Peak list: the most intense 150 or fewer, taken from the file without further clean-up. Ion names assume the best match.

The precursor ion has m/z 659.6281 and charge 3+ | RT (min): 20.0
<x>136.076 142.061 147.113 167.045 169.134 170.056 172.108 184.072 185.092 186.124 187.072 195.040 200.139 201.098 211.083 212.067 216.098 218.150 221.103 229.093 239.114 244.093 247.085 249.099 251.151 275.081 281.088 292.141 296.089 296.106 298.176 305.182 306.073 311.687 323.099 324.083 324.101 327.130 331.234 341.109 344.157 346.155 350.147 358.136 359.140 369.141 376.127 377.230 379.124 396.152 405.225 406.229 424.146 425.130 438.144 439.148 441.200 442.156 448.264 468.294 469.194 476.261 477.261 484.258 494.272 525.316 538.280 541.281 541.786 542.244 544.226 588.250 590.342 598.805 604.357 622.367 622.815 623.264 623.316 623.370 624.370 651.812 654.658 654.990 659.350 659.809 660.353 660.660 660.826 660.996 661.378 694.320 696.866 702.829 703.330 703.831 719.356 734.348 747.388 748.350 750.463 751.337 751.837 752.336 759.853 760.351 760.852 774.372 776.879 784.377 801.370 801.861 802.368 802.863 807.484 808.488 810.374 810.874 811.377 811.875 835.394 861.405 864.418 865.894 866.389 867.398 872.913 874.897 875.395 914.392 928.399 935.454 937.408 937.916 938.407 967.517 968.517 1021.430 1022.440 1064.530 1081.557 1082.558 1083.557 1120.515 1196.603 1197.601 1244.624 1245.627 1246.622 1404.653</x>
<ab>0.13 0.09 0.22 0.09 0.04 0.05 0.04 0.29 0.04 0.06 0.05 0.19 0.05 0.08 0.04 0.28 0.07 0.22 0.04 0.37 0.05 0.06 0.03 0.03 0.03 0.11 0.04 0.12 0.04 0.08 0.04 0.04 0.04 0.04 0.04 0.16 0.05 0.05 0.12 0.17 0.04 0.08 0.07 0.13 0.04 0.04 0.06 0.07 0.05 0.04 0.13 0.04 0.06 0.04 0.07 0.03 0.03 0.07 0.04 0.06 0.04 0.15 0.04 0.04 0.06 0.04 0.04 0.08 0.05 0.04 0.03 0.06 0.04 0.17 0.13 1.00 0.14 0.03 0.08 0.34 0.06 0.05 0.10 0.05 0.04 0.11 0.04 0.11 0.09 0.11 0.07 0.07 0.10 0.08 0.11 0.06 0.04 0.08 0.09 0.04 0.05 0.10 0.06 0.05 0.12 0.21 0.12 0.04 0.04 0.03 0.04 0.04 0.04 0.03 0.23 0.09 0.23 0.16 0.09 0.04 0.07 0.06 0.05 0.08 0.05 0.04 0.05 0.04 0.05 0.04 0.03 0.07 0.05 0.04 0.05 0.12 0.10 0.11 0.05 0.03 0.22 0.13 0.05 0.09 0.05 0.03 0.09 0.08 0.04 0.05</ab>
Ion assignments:
136.08: Y immonium
147.11: y1
186.12: internal GK
200.14: y2-18
201.10: a2
211.08: b2-18
212.07: b2-17
216.10: internal TN
218.15: y2
229.09: b2
244.09: internal NE
247.09: internal NC(+57.02)-28
251.15: internal HL
275.08: internal NC(+57.02)
292.14: internal PGH
296.11: internal C(+57.02)Y-28
311.69: y6(2+)
324.10: internal C(+57.02)Y
331.23: y3
341.11: b3-17
346.16: internal C(+57.02)GK
358.14: b3
359.14: b3 isotope
376.13: internal TNC(+57.02)
405.23: internal PGHL
406.23: internal PGHL isotope
438.14: internal NC(+57.02)Y
439.15: internal NC(+57.02)Y isotope
442.16: b4-17
468.29: y4
476.26: internal PGHLA
477.26: internal PGHLA isotope
484.26: y9(2+)
525.32: y5
541.28: y10(2+)
541.79: y10(2+) isotope
622.37: y6
622.82: y11(2+)
623.32: y11(2+) isotope
694.32: y12-17(2+)
702.83: y12(2+)
703.33: y12(2+) isotope
703.83: y12(2+) 2nd isotope
750.46: y7
751.34: y13-17(2+)
751.84: y13-17(2+) isotope
752.34: y13-17(2+) 2nd isotope
759.85: y13(2+)
760.35: y13(2+) isotope
760.85: y13(2+) 2nd isotope
801.37: y14-18(2+)
801.86: y14-17(2+)
802.37: y14-17(2+) isotope
802.86: y14-17(2+) 2nd isotope
807.48: y8
808.49: y8 isotope
810.37: y14(2+)
810.87: y14(2+) isotope
811.38: y14(2+) 2nd isotope
811.88: y14(2+) 3rd isotope
865.89: y15-18(2+)
866.39: y15-18(2+) isotope
874.90: y15(2+)
875.40: y15(2+) isotope
967.52: y9
968.52: y9 isotope
1064.53: y10-17
1081.56: y10
1082.56: y10 isotope
1083.56: y10 2nd isotope
1244.62: y11
1245.63: y11 isotope
1246.62: y11 2nd isotope
1404.65: y12
Best candidate: NNETNC(+57.02)YNC(+57.02)GKPGHLAK (confidence 99%)
Modified residues: carbamidomethylation on C6 and carbamidomethylation on C9 | Theoretical neutral mass: 1975.8629 Da | Matched intensity: 61% | Bond coverage: 15 of 16 | Source protein: CCHC-type zinc finger, nucleic acid binding protein a (ZCCHC13, A0A671VZK3) | Organism: Sparus aurata | Precursor neutral mass: 1975.862 Da | Residues the ladder does not order: none

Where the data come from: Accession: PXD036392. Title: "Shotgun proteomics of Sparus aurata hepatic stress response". Material from Sparus aurata was analysed. Sample details: material: liver; trial: net handling; time: 45 days. The proteins had been digested by trypsin. Mass spectrometer used: Q Exactive.